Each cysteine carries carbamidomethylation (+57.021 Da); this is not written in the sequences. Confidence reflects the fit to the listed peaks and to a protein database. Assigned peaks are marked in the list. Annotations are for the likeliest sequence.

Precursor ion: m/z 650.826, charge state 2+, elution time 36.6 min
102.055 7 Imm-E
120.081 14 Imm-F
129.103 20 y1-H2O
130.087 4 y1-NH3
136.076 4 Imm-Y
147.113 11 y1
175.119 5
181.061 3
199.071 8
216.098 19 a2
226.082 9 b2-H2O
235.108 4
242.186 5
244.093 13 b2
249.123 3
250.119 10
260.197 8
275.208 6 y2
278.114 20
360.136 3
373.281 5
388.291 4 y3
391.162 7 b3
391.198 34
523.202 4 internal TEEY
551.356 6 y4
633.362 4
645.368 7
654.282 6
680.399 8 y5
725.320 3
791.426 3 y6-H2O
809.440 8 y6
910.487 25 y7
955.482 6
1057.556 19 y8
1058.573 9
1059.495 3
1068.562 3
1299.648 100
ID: NEFTEEYLKK - 99%
PTMs: none | Chemical formula: C59H89N13O20 | Matched intensity: 44% | Bonds covered: 8 of 9 | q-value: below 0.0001

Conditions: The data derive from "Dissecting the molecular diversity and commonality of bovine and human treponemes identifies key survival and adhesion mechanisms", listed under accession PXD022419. Conditions of this sample: organism: Treponema phagedenis; material: cell pellet. Digestion was done with trypsin. The mass spectrometer was Q Exactive.